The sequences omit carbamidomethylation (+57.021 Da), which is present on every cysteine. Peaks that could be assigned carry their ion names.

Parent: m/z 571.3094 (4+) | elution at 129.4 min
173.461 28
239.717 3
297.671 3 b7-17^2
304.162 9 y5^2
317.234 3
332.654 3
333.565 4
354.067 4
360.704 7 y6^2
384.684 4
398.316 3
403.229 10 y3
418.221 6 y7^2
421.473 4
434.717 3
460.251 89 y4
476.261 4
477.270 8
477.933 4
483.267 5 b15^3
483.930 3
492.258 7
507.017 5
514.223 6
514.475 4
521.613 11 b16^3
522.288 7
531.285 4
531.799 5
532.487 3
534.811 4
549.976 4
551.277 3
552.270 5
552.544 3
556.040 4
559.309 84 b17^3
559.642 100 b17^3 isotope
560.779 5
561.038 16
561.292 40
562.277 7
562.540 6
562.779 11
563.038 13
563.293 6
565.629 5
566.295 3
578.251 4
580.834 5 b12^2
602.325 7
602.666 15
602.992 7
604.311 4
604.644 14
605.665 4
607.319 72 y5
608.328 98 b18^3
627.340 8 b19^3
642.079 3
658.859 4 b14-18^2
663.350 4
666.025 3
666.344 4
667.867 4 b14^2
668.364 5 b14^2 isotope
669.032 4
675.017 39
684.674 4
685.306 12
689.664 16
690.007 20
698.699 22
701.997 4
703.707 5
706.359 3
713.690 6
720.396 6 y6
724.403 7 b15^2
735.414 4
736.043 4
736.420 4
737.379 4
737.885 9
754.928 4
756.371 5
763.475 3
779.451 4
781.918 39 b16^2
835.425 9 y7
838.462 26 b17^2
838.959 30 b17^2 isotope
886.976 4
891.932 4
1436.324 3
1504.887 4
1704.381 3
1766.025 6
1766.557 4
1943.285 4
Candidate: VRAGAVGTHLPTSSLDIFGDLR 0.90
Modified residues: none | Calculated mass: 2281.2179 Da | Mass error: -4.1 ppm | Protein: Signal peptidase complex catalytic subunit SEC11C (Sec11c, Q9D8V7) | Protein positions: 2-23 | Species: Mus musculus | Measured neutral mass: 2281.208 Da | Order taken from the database: V1-T12, D20-R22

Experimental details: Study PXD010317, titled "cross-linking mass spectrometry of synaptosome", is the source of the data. The sample analysed here came from Mus musculus. Experimental condition: run type: fraction series; strain: C57BL/6; material: hippocampus; extract: synaptosome fraction; treatment: DSSO cross-linking; fraction: SCX fraction 19. The protein sample was treated with trypsin for digestion. The instrument was LTQ Orbitrap Elite, and the fragmentation method was CID.